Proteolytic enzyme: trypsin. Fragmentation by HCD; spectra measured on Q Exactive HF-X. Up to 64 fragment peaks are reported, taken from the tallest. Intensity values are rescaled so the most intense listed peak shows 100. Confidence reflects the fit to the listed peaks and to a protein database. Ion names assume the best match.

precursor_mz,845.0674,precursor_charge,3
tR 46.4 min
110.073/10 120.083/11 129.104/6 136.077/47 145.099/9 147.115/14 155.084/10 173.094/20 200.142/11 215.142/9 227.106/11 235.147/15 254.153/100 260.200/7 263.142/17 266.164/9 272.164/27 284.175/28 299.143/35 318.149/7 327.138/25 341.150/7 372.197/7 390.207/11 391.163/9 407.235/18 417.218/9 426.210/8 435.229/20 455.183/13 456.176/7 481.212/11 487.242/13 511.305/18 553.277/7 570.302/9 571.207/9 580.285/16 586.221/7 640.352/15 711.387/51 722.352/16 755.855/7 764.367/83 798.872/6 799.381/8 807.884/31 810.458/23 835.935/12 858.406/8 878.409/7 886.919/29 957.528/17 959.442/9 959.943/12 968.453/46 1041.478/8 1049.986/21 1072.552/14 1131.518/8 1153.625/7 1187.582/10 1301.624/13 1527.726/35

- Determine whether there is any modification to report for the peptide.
  The answer is no.

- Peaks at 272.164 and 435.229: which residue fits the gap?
  They sit 163.065 apart, and that matches tyrosine (Y) (residue mass 163.063).

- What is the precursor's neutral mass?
  2532.180 Da, the result of (m/z minus 1.00728) times 3.

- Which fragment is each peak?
  147.115  y(1)
284.175  y(2)
511.305  y(4)
640.352  y(5)
711.387  y(6)
810.458  y(7)
957.528  y(8)
1072.552  y(9)
1187.582  y(10)
1301.624  y(11)
1527.726  y(13)
764.367  y(13)++
807.884  y(14)++
858.406  y(15)++
886.919  y(16)++
968.453  y(17)++
1049.986  y(18)++
1131.518  y(19)++
173.094  b(2)
272.164  b(3)
435.229  b(4)
129.104  y(1)-H2O
266.164  y(2)-H2O
755.855  y(13)-NH3++
798.872  y(14)-H2O++
878.409  y(16)-NH3++
959.442  y(17)-H2O++
959.943  y(17)-NH3++
1041.478  y(18)-NH3++
155.084  b(2)-H2O
254.153  b(3)-H2O
417.218  b(4)-H2O
580.285  b(5)-H2O
145.099  a(2)
407.235  a(4)
227.106  internal PE
235.147  internal VY-CO
263.142  internal VY
299.143  internal YY-CO
327.138  internal YY
341.150  internal PEN
426.210  internal VYY
456.176  internal PEND
571.207  internal PENDD
110.073  imm. H
120.083  imm. F
136.077  imm. Y

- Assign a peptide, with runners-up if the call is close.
  ATVYYYGTSPENDDFVAENIHK (0.99)

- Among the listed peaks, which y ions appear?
  y1, y2, y4, y5, y6, y7, y8, y9, y10, y11, y13, y14, y15, y16, y17, y18 and y19.

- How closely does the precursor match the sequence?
  With a calculated m/z of 845.0554, the error comes to +14.1 ppm.

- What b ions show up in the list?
  b2, b3 and b4.

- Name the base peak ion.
  Peak at m/z 254.153, assigned b(3)-H2O: the first 3 residues (ATV), charge 1+ after loss of water.